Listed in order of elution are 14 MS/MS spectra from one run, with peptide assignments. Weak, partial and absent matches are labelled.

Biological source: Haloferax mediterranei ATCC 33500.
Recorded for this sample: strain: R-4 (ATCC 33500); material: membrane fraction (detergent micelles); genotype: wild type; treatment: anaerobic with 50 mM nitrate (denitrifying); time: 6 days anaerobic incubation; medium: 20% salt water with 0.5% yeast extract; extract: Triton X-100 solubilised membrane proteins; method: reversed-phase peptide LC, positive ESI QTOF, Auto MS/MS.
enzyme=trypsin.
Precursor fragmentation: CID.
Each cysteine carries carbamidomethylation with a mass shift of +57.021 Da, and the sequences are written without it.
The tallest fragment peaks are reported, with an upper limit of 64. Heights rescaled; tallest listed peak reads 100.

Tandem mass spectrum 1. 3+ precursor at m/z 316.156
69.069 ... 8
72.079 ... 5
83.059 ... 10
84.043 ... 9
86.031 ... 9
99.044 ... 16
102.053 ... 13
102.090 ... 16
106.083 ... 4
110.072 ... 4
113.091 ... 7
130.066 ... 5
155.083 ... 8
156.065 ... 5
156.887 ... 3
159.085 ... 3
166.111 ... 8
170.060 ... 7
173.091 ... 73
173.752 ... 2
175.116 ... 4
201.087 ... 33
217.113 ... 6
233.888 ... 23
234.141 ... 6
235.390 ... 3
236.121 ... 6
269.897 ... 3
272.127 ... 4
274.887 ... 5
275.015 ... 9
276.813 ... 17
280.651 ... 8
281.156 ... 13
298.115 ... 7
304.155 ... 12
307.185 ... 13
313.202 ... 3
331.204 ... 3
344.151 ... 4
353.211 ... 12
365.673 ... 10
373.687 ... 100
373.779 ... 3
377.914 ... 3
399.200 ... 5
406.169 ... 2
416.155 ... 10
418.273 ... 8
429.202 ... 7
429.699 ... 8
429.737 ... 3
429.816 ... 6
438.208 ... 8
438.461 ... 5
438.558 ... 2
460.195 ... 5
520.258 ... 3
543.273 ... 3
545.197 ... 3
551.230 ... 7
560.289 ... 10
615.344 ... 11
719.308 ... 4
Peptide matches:
- AEWGGDRR (98%)
From protein: ABC-type glutamine/glutamate/polar amino acids transport system, permease protein (glnP, I3R7B5) | Location: 270-277
Identified fragments:
175.116,y1
166.111,y2++
560.289,y5
280.651,y5++
373.687,y6++
438.208,y7++
201.087,b2
429.202,y7-H2O++
429.699,y7-NH3++
173.091,a2
416.155,internal WGGD
84.043,E-H2O immonium
102.053,E immonium

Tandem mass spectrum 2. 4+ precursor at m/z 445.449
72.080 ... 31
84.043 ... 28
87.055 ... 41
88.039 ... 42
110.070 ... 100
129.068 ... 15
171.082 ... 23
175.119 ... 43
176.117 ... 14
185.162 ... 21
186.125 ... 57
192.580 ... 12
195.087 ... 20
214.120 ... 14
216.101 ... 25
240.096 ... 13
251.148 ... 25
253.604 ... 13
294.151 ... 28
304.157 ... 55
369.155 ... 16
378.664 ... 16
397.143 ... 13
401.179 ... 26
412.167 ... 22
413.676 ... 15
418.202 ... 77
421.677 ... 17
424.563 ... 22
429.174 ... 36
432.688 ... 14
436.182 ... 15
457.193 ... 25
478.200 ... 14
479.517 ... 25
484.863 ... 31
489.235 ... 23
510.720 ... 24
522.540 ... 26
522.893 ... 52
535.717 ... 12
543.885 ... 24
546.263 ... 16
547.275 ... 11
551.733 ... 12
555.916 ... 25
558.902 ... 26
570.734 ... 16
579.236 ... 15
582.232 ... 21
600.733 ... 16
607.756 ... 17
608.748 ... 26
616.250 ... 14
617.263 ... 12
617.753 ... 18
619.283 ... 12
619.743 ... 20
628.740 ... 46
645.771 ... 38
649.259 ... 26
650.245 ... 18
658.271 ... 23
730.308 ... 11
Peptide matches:
- NVIHGSDHEDEGANER (99%)
From protein: Nucleoside diphosphate kinase (ndk, I3R868) | Location: 115-130
Identified fragments:
175.119,y1
304.157,y2
418.202,y3
489.235,y4
546.263,y5
658.271,y12++
484.863,y13+++
214.120,b2
617.263,b11++
645.771,b12++
401.179,y3-NH3
649.259,y12-H2O++
608.748,b11-NH3++
87.055,a1
186.125,a2
72.080,V immonium
84.043,E-H2O immonium
88.039,D immonium
110.070,H immonium

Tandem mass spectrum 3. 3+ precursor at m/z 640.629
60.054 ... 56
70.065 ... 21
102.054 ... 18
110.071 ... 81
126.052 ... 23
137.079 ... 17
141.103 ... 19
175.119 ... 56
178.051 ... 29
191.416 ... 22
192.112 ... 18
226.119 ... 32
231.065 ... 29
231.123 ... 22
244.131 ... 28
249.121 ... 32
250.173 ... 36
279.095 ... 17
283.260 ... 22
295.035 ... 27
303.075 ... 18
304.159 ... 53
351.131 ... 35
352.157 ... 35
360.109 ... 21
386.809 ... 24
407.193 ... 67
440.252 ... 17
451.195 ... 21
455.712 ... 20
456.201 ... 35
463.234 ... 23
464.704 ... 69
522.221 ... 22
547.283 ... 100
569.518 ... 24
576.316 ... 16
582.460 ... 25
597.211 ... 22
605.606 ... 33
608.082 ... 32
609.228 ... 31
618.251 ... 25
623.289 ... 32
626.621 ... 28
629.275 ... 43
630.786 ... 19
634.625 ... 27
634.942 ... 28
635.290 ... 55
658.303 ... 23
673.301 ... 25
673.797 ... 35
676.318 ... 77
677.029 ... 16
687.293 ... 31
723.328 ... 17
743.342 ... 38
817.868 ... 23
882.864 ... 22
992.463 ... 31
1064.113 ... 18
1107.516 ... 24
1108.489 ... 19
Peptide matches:
- RELTTFEDDHEATAER (99%)
Identified fragments:
175.119,y1
304.159,y2
547.283,y5
676.318,y6
407.193,y7++
464.704,y8++
522.221,y9++
817.868,y14++
992.463,b8
1107.516,b9
687.293,b11++
658.303,y6-H2O
455.712,y8-H2O++
456.201,y8-NH3++
634.625,precursor-H2O+++
634.942,precursor-NH3+++
102.054,E immonium
110.071,H immonium

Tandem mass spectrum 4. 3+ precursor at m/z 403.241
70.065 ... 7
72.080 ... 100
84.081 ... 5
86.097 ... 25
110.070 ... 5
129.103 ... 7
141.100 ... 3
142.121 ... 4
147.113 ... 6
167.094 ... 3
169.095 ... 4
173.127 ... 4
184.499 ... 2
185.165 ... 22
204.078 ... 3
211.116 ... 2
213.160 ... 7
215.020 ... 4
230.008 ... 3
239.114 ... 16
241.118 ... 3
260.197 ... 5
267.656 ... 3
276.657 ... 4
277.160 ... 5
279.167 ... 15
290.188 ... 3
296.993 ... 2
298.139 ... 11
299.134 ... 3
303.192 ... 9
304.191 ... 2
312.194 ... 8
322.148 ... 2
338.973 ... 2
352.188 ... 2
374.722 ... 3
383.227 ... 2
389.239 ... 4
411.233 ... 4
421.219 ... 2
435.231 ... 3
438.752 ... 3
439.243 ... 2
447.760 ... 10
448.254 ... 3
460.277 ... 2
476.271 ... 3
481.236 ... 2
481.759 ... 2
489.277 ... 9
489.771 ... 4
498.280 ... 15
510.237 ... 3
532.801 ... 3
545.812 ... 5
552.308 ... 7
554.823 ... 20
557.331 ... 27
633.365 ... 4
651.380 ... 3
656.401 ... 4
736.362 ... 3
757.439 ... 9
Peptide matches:
- VITHTVPAELK (99%)
From protein: Large ribosomal subunit protein uL3 (rplC, I3R7Q9) | Location: 143-153
Identified fragments:
147.113,y1
260.197,y2
389.239,y3
460.277,y4
557.331,y5
279.167,y5++
656.401,y6
757.439,y7
447.760,y8++
498.280,y9++
554.823,y10++
213.160,b2
552.308,b5
276.657,b5++
651.380,b6
374.722,b7++
129.103,y1-H2O
438.752,y8-H2O++
439.243,y8-NH3++
489.277,y9-H2O++
489.771,y9-NH3++
545.812,y10-H2O++
267.656,b5-H2O++
633.365,b6-H2O
185.165,a2
169.095,internal PA
239.114,internal TH
298.139,internal PAE
70.065,P immonium
72.080,V immonium
84.081,K-NH3 immonium
86.097,L/I immonium
110.070,H immonium

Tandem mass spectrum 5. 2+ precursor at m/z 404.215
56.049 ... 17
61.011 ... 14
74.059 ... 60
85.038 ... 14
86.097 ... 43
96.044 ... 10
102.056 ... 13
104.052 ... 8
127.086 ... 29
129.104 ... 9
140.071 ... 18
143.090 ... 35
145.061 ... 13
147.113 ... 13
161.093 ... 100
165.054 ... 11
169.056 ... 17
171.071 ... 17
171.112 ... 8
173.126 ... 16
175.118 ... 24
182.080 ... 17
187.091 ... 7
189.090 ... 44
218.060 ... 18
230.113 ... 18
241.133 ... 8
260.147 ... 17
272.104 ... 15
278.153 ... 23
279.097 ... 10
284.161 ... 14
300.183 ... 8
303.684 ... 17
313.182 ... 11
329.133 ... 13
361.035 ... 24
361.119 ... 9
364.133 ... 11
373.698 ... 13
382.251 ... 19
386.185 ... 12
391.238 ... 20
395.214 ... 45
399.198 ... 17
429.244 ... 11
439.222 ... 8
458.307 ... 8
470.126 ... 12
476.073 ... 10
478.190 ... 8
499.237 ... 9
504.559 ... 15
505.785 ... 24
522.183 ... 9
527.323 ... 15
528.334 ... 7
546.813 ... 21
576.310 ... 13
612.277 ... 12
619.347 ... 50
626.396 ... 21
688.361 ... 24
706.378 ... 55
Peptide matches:
- TSLDLMK (90%)
From protein: Uncharacterized protein (BM92_04495, M0J2Y0) | Location: 2-8
Identified fragments:
147.113,y1
278.153,y2
391.238,y3
619.347,y5
706.378,y6
284.161,b3-H2O
74.059,a1
161.093,a2
395.214,precursor-H2O++
86.097,L/I immonium
104.052,M immonium

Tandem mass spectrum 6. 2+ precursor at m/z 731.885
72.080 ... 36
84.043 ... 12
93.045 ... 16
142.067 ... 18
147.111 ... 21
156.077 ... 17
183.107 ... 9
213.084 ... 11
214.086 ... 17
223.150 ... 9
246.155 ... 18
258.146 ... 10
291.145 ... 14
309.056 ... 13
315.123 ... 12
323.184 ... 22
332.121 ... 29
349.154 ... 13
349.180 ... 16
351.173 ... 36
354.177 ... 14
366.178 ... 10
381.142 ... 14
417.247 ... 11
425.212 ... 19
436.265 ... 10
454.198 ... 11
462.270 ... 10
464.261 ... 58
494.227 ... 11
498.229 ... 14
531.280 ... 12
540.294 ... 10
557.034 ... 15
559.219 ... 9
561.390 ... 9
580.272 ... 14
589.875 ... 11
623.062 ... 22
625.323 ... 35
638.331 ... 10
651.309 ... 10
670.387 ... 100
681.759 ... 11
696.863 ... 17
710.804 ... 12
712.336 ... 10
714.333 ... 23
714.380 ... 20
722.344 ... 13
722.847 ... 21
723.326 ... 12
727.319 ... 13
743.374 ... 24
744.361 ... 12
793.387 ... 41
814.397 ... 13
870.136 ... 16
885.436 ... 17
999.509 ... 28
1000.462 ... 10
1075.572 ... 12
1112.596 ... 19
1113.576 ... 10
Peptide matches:
- AAAHLDVDPGVIER (90%)
From protein: Glutamate dehydrogenase (gdhA1, I3R4R3) | Location: 30-43
Identified fragments:
417.247,y3
670.387,y6
999.509,y9
1112.596,y10
625.323,y11++
351.173,b4
464.261,b5
793.387,b8
323.184,a4
436.265,a5
366.178,internal HLD
72.080,V immonium
84.043,E-H2O immonium

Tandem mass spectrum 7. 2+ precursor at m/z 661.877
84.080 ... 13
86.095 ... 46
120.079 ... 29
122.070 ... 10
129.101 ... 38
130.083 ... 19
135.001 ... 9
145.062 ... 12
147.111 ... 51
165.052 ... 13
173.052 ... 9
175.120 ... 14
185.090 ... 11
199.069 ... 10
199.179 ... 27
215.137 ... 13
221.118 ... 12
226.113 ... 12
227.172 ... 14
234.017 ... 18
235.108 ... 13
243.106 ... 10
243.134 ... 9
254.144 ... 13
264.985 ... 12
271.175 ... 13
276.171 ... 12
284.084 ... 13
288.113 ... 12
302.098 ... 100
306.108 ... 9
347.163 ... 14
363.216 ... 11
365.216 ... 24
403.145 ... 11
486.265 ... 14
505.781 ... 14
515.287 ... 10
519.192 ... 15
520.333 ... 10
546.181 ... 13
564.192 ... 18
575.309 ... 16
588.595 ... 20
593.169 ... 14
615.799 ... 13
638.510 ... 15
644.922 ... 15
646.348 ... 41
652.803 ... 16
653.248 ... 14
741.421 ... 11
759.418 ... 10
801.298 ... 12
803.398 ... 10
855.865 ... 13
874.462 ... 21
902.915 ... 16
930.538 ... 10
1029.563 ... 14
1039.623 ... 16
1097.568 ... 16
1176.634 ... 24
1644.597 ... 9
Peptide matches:
- LLTTRPFEAFK (90%)
Identified fragments:
147.111,y1
365.216,y3
227.172,b2
1029.563,b9
515.287,b9++
1176.634,b10
129.101,y1-H2O
130.083,y1-NH3
276.171,y2-H2O
199.179,a2
84.080,K-NH3 immonium
86.095,L/I immonium
120.079,F immonium

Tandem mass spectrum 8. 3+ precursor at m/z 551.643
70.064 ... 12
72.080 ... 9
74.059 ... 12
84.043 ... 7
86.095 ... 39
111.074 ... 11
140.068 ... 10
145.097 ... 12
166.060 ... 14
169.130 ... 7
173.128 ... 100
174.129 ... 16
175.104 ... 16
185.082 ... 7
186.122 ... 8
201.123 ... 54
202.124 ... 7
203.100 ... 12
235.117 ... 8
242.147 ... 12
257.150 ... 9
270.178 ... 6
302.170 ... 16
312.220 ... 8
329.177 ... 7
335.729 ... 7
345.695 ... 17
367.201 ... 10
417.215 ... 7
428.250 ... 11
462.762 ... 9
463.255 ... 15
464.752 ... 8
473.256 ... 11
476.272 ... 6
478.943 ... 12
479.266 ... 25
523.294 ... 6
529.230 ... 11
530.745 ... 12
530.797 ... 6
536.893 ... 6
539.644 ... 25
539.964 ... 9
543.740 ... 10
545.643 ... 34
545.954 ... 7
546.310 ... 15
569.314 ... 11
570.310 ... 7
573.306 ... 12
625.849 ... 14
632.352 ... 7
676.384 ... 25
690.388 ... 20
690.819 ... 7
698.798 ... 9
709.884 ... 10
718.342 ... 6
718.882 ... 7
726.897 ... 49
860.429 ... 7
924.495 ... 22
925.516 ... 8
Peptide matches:
- SLTTINVPHPTVFAR (99%)
From protein: Alpha/beta hydrolase (mhpC, I3R7I6) | Location: 136-150
Identified fragments:
690.388,y6
345.695,y6++
924.495,y8
462.762,y8++
569.314,y10++
625.849,y11++
676.384,y12++
726.897,y13++
201.123,b2
302.170,b3
530.797,b10++
473.256,b9-H2O++
173.128,a2
545.643,precursor-H2O+++
235.117,internal PH
428.250,internal TINV
70.064,P immonium
72.080,V immonium
74.059,T immonium
86.095,L/I immonium
202.124,b2 iso1

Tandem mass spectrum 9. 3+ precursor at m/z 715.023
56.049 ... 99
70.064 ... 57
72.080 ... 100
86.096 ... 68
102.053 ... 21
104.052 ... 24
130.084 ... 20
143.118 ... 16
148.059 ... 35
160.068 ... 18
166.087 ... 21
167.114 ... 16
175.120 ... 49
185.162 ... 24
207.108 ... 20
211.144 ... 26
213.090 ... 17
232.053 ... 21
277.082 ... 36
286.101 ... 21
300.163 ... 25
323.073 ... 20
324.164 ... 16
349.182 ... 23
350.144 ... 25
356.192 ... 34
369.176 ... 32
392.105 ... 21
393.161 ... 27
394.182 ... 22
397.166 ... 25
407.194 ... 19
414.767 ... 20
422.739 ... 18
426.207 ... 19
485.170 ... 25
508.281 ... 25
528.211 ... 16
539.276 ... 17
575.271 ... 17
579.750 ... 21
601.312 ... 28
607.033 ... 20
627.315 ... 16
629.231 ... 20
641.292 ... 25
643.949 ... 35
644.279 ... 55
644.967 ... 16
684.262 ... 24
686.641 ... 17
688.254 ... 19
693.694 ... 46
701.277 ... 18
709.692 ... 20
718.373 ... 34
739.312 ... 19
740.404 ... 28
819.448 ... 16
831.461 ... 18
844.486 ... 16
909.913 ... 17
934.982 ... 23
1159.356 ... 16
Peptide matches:
- M(ox)EDNITTDHIIPATSDILK (60%)
Identified fragments:
844.486,y8
422.739,y8++
819.448,y15++
277.082,b2
392.105,b3
130.084,y1-NH3
528.211,b9-H2O++
641.292,b11-H2O++
70.064,P immonium
86.096,L/I immonium
102.053,E immonium
104.052,M immonium

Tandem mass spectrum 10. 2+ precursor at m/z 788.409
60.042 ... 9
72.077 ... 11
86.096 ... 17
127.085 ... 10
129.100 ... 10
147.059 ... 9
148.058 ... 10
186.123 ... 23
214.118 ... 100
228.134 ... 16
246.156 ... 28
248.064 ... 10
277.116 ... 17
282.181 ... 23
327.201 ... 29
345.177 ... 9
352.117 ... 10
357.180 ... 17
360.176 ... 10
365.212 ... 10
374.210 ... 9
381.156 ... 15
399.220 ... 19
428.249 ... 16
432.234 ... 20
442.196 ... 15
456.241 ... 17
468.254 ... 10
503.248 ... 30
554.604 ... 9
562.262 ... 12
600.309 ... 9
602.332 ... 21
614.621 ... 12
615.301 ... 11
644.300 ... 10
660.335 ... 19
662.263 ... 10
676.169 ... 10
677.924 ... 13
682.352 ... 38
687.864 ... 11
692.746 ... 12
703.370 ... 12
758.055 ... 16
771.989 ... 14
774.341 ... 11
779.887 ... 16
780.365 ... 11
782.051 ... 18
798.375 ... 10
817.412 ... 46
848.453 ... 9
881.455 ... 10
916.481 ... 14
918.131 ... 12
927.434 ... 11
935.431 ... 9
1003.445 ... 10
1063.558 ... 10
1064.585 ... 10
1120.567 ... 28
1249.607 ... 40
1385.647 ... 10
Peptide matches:
- VNIEGFVNTVEQAR (99%)
From protein: NAD-dependent epimerase/dehydratase family protein (galE, I3R6G8) | Location: 89-102
Identified fragments:
246.156,y2
374.210,y3
503.248,y4
602.332,y5
703.370,y6
817.412,y7
916.481,y8
1063.558,y9
1120.567,y10
1249.607,y11
214.118,b2
327.201,b3
456.241,b4
660.335,b6
357.180,y3-NH3
186.123,a2
428.249,a4
779.887,precursor-NH3++
228.134,internal NI
86.096,L/I immonium

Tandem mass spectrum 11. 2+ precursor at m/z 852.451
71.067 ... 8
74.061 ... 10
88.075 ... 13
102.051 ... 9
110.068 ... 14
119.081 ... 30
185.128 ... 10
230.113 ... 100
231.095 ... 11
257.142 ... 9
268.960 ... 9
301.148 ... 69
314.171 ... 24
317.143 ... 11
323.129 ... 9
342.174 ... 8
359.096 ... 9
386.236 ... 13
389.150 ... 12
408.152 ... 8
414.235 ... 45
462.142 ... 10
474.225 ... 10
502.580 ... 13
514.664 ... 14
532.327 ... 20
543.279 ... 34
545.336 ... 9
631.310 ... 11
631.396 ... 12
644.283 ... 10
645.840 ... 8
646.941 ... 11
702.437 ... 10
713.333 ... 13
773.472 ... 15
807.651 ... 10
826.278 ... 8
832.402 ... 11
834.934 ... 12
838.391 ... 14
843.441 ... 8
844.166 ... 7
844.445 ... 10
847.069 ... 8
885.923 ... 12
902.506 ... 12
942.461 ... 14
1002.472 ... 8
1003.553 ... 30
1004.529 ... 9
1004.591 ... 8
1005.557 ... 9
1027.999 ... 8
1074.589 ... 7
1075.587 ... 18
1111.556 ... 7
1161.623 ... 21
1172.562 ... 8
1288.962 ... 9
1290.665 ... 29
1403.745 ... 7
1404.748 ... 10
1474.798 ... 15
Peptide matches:
- TQAIESATEAAVMILR (99%)
Identified fragments:
532.327,y4
631.396,y5
702.437,y6
773.472,y7
902.506,y8
1003.553,y9
1074.589,y10
1161.623,y11
1290.665,y12
645.840,y12++
1403.745,y13
1474.798,y14
230.113,b2
301.148,b3
414.235,b4
543.279,b5
1002.472,b10
1172.562,b12
74.061,a1
386.236,a4
843.441,precursor-H2O++
185.128,internal AI
231.095,internal TE
314.171,internal AIE
1404.748,y13 iso1

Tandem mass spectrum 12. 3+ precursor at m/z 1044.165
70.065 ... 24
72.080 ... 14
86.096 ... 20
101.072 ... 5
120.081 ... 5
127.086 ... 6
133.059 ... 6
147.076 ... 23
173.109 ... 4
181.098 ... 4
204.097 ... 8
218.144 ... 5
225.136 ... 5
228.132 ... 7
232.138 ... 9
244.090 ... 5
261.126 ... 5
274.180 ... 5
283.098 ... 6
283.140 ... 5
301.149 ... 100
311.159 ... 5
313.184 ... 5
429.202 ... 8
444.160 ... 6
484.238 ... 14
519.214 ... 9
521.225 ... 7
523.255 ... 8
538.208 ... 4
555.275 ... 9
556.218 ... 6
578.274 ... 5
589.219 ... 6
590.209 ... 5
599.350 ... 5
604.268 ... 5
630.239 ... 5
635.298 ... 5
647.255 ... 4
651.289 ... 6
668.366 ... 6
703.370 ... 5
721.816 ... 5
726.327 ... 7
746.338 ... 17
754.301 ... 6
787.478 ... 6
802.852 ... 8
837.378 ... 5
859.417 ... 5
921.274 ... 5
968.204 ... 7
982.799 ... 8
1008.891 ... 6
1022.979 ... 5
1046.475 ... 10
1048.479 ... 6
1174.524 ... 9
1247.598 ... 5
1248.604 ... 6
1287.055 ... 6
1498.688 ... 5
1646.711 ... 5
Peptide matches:
- SSGETYQLQFAGDGGFVIVQPYEEVQPGQ (60%)
Identified fragments:
147.076,y1
204.097,y2
301.149,y3
429.202,y4
1046.475,y9
1174.524,y10
283.140,y3-H2O
228.132,internal VQ
244.090,internal AGD
521.225,internal YEEV
70.065,P immonium
72.080,V immonium
86.096,L/I immonium
101.072,Q immonium
120.081,F immonium

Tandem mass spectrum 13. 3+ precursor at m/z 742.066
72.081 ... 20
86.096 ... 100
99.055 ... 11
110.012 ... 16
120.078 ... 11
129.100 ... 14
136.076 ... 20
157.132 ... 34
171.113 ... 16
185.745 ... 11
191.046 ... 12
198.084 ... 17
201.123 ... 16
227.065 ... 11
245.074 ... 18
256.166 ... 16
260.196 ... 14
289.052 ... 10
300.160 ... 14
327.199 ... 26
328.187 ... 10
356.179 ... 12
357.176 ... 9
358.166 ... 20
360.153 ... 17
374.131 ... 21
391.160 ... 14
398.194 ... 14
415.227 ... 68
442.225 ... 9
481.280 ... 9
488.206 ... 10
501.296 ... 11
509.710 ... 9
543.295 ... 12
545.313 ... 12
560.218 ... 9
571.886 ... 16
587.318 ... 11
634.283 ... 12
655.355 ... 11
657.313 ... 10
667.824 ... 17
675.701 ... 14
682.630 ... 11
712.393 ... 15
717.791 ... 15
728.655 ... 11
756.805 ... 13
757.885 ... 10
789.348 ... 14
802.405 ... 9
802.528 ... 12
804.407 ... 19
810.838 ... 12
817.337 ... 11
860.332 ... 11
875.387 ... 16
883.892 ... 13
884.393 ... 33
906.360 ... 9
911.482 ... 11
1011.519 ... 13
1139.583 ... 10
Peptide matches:
- ALAAGVEEAVLDIGLNTATPGNK (90%)
From protein: Large ribosomal subunit protein uL18 (rpl18, P50561) | Location: 93-115
Identified fragments:
415.227,y4
587.318,y6
802.405,y8
543.295,y11++
256.166,b3
327.199,b4
911.482,b10
1139.583,b12
1011.519,y21-H2O++
157.132,a2
328.187,internal VLD
357.176,internal AGVE
72.081,V immonium
86.096,L/I immonium

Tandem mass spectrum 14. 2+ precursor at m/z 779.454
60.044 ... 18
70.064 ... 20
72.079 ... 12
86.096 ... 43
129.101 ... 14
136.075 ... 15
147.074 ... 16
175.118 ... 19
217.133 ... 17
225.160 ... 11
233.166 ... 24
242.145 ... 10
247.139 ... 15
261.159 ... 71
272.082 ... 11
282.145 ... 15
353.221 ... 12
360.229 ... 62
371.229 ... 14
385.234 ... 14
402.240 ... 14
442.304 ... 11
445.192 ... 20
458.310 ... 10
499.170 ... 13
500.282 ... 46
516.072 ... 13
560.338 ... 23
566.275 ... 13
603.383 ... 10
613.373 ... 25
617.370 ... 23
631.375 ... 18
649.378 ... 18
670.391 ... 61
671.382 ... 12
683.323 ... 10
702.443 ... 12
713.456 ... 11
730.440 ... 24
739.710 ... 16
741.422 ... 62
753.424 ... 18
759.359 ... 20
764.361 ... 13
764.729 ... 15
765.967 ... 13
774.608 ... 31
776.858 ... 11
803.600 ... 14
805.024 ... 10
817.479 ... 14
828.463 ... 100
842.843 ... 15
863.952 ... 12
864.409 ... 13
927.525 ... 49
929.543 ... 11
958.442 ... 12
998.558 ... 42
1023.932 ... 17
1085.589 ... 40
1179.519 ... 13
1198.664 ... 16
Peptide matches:
- LFVLSAVSAPDGLLR (99%)
From protein: Uracil phosphoribosyltransferase (upp, I3R8S6) | Location: 172-186
Identified fragments:
175.118,y1
458.310,y4
670.391,y6
741.422,y7
828.463,y8
927.525,y9
998.558,y10
1085.589,y11
1198.664,y12
649.378,y13++
261.159,b2
360.229,b3
560.338,b5
631.375,b6
730.440,b7
817.479,b8
613.373,b6-H2O
233.166,a2
603.383,a6
371.229,internal VLSA
60.044,S immonium
70.064,P immonium
72.079,V immonium
86.096,L/I immonium